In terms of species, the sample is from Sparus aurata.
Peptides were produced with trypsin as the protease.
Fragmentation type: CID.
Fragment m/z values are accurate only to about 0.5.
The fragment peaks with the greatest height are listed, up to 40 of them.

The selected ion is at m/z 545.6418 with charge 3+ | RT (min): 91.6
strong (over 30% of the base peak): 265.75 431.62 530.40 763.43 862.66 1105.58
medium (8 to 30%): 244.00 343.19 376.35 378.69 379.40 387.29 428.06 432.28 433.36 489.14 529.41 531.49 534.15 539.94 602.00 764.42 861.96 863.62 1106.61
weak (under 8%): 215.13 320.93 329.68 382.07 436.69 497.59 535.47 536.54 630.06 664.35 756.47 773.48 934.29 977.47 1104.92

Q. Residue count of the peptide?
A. 11 residues.

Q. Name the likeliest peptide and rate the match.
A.
1) [TMT6plex]-ATDFVVDQPGK[TMT6plex]	0.99

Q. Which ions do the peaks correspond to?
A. 376.35 -> y(1); 433.36 -> y(2); 530.40 -> y(3); 265.75 -> y(3)++; 329.68 -> y(4)++; 773.48 -> y(5); 387.29 -> y(5)++; 436.69 -> y(6)++; 664.35 -> b(4); 763.43 -> b(5); 862.66 -> b(6); 431.62 -> b(6)++; 977.47 -> b(7); 1105.58 -> b(8); 602.00 -> b(9)++; 756.47 -> y(5)-NH3; 539.94 -> prec-H2O+++; 531.49 -> y(3) iso1; 764.42 -> b(5) iso1; 863.62 -> b(6) iso1; 1106.61 -> b(8) iso1